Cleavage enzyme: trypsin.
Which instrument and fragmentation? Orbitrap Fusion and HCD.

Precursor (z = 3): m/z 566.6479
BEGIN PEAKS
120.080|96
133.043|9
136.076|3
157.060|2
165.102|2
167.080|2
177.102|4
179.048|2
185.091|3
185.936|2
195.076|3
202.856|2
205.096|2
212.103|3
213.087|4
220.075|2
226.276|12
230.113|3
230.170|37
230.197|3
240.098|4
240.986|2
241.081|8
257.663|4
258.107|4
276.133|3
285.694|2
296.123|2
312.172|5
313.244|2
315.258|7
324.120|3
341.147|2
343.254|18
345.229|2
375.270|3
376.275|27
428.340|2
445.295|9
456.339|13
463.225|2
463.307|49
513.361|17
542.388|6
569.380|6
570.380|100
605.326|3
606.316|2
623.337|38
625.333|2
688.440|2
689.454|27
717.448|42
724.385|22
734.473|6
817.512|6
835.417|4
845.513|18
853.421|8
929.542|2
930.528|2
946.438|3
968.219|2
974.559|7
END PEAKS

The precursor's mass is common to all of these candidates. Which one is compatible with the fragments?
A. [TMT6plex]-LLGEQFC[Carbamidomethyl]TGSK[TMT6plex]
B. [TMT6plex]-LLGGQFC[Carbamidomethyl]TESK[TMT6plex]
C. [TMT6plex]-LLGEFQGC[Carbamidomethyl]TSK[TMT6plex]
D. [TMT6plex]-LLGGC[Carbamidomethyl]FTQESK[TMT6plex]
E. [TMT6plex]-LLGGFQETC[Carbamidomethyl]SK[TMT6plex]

E
For the b and y ions, the match counts are 5 for A, 8 for B, 7 for C, 6 for D and 12 for E.

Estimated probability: 99%
What each peak is:
- imm F, 120.08
- imm C(cam), 133.04
- int. GF-28, 177.10
- int. GF, 205.10
- int. QE-28, 230.11
- cleaved tag, 230.17
- int. QE-18, 240.10
- int. QE, 258.11
- int. FQ, 276.13
- y3^2, 312.17
- a1, 315.26
- b1, 343.25
- y1, 376.28
- a2, 428.34
- y2-18, 445.30
- b2, 456.34
- y2, 463.31
- b3, 513.36
- a4, 542.39
- b4, 570.38
- y3-18, 605.33
- y3-17, 606.32
- y3, 623.34
- a5, 689.45
- b5, 717.45
- y4, 724.39
- a6, 817.51
- y5-18, 835.42
- b6, 845.51
- y5, 853.42